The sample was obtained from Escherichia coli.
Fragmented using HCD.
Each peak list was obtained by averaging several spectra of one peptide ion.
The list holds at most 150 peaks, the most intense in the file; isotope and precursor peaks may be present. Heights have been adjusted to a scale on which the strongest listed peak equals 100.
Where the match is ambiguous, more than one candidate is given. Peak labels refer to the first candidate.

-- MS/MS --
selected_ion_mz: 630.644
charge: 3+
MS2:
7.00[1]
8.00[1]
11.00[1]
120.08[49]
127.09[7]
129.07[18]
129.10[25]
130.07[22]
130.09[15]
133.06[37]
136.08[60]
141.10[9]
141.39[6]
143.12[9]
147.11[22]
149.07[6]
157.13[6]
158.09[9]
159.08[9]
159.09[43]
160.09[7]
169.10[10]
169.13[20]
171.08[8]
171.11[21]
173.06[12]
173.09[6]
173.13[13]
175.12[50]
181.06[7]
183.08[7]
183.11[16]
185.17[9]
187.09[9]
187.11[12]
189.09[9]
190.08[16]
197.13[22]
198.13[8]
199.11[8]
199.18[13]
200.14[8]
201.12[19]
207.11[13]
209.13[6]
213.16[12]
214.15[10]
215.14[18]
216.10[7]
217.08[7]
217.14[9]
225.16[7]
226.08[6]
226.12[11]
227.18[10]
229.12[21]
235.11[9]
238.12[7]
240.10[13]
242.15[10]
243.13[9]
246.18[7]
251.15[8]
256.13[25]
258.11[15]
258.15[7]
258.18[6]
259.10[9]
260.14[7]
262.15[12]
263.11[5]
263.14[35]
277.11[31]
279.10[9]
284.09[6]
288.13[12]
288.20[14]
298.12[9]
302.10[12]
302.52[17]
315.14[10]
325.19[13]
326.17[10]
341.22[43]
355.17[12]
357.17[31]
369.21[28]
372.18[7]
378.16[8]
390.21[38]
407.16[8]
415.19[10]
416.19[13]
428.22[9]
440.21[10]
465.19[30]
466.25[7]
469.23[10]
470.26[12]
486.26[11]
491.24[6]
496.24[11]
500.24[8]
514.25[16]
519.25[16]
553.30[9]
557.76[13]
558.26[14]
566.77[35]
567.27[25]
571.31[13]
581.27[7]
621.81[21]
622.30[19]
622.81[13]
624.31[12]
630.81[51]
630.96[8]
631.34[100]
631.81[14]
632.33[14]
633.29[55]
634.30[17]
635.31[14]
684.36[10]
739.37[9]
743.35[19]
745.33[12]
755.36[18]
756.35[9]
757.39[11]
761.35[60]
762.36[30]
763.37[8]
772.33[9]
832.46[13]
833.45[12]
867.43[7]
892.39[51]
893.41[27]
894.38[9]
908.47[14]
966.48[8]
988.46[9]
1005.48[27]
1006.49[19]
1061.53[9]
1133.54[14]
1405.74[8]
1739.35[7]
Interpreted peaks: 175.12 is y1+ +R, 262.15 is y2+ +S, 390.21 is y3+ +Q, 519.25 is y4+ +E, 633.29 is y5+ +N, 761.35 is y6+ +Q, 892.39 is y7+ +M, 1005.48 is y8+ +L, 1133.54 is y9+ +Q, 229.12 is b2+ +LD, 357.17 is b3+ +Q, 470.26 is b4+ +L, 571.31 is b5+ +T, 757.39 is b6+ +W, 158.09 is y1-NH3+, 743.35 is y6-H2O+, 372.18 is y6-H2O++, 988.46 is y8-NH3+, 558.26 is y9-H2O++, 553.30 is b5-H2O+, 739.37 is b6-H2O+, 867.43 is b7-H2O+, 201.12 is a2+, 416.19 is int(TWQ), 159.09 is imm W, 160.09 is imm W isotope, 634.30 is y5+ isotope, 762.36 is y6+ isotope, 763.37 is y6+ 2nd isotope, 893.41 is y7+ isotope, 1006.49 is y8+ isotope
Peptide: LDQLTWQLMQNEQSR
Est. probability: 99%
PTMs: none; Chemical formula: C80H128N24O27S; Theoretical neutral mass: 1888.9101 Da; Intensity explained: 29%; Backbone bonds with an ion: 13 of 14; Order not fixed by the main ion series: L1-D2